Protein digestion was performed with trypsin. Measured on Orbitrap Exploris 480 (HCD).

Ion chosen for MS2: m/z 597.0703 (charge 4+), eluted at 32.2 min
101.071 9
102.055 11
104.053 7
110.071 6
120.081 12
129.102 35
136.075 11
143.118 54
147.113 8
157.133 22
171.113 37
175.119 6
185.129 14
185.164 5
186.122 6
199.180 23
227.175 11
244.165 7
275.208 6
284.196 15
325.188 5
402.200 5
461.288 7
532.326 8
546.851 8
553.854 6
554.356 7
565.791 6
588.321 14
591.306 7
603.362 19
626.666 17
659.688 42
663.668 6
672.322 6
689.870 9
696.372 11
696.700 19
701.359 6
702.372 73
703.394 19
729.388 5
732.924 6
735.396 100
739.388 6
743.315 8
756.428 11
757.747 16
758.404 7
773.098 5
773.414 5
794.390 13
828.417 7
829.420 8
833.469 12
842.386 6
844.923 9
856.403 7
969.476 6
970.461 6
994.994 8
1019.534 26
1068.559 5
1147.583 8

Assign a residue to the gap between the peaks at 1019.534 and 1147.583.
Spacing 128.049 -> glutamine (Q), residue mass 128.059.

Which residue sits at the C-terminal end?
It is lysine (K).

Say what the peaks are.
| m/z | ion |
|---|---|
| 143.12 | a(2) |
| 171.11 | b(2) |
| 129.10 | y(1)-H2O |
| 1019.53 | y(9) |
| 603.36 | y(5) |
| 284.20 | b(3) |
| 794.39 | y(14)^2 |
| 833.47 | y(7) |
| 102.06 | immonium E |
| 101.07 | immonium Q |
| 844.92 | y(15)^2 |
| 1147.58 | y(10) |
| 994.99 | y(18)^2 |
| 147.11 | y(1) |
| 532.33 | y(4) |
| 461.29 | y(3) |
| 104.05 | immonium M |
| 565.79 | y(10)-NH3^2 |
| 701.36 | y(19)^3 |
| 663.67 | y(18)^3 |
| 275.21 | y(2) |
| 402.20 | int(DGKT) |

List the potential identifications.
AVLLDGKTPEDVQGEMVAAWKK
Estimated confidence: firm

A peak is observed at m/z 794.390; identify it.
mz=794.390; ion=y(14)^2; description=the last 14 residues (PEDVQGEMVAAWKK), charge 2+

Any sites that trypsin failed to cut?
2 missed: after K7 and K21.

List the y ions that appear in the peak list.
y1, y2, y3, y4, y5, y7, y9, y10, y14, y15, y18 and y19.

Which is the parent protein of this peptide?
SLA1 homology domain-containing protein (Amuc_0137, B2ULT7), residues 413 to 434.